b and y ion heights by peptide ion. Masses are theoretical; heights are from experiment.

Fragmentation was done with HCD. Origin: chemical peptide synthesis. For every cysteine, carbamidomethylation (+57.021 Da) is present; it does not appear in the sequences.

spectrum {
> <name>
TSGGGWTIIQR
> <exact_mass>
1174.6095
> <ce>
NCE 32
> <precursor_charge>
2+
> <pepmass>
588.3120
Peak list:
630.3933 100 "y5"
987.5370 79 "y9"
416.2616 49 "y3"
529.3456 40 "y4"
189.0870 36 "b2"
930.5156 27 "y8"
303.1775 27 "y2"
816.4727 24 "y6"
873.4941 22 "y7"
175.1190 22 "y1"
1074.5691 12 "y10"
546.2307 5 "b6"
303.1299 4 "b4"
360.1514 4 "b5"
246.1084 2 "b3"
408.7400 2 "y6^2"
647.2784 2 "b7"
537.7881 1 "y10^2"
760.3624 1 "b8"
494.2722 1 "y9^2"
465.7614 1 "y8^2"
315.7003 1 "y5^2"
}

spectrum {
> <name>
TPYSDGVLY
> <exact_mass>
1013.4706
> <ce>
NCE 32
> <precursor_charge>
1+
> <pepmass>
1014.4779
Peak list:
621.2515 100 "b6"
720.3199 84 "b7"
362.1711 79 "b3"
199.1077 72 "b2"
564.2300 63 "b5"
449.2031 54 "b4"
295.1652 28 "y2"
833.4039 14 "b8"
913.4302 6 "y8"
182.0812 5 "y1"
653.3141 2 "y6"
}

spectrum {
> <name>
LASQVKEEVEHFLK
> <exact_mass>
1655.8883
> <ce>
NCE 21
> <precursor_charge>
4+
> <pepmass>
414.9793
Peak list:
515.2753 100 "y13^3"
491.5963 67 "y12^3"
629.3455 10 "y10^2"
185.1284 8 "b2"
693.3748 5 "y11^2"
579.8113 4 "y9^2"
736.8908 4 "y12^2"
673.3668 3 "y5"
544.3242 3 "y4"
147.1128 3 "y1"
699.3566 2 "b12^2"
462.5856 2 "y11^3"
386.7213 2 "y6^2"
272.6657 1 "y4^2"
772.4094 1 "y13^2"
407.2653 1 "y3"
260.1969 1 "y2"
504.2682 1 "b13^3"
451.2425 1 "y7^2"
625.8224 1 "b11^2"
1030.5204 1 "y8"
337.1870 1 "y5^2"
466.5735 1 "b12^3"
417.5507 1 "b11^3"
419.8994 1 "y10^3"
443.2375 1 "b8^2"
400.2191 1 "b4"
}